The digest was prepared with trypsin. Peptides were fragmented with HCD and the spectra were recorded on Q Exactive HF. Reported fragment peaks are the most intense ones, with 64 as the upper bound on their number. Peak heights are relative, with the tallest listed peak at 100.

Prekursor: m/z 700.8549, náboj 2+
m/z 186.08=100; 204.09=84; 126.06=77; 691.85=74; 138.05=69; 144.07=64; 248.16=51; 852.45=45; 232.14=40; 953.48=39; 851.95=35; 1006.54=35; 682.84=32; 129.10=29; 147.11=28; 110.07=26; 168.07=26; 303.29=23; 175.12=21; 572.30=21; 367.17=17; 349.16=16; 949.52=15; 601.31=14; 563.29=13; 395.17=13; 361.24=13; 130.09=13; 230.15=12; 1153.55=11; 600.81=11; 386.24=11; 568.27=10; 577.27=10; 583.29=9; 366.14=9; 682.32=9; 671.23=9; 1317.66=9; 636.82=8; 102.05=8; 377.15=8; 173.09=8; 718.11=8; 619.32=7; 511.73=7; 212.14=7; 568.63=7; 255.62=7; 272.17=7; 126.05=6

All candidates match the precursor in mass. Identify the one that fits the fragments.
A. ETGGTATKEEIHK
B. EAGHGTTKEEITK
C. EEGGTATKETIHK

The answer is B, EAGHGTTKEEITK. Matching the b and y ions to the spectrum gives 1 for A, 11 for B and 1 for C.

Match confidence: near certain
Assignments:
- a1, 102.05
- imm H, 110.07
- y1-H2O, 129.10
- y1-NH3, 130.09
- y1, 147.11
- a2, 173.09
- y2-H2O, 230.15
- y2, 248.16
- y3, 361.24
- a4, 367.17
- b4-H2O, 377.15
- b4, 395.17
- b10-H2O++, 511.73
- y10-H2O++, 563.29
- b11-H2O++, 568.27
- y10++, 572.30
- b11++, 577.27
- y11++, 600.81
- y5-H2O, 601.31
- y5, 619.32
- parent-H2O++, 691.85
- y8, 949.52
- y9, 1006.54
- b11, 1153.55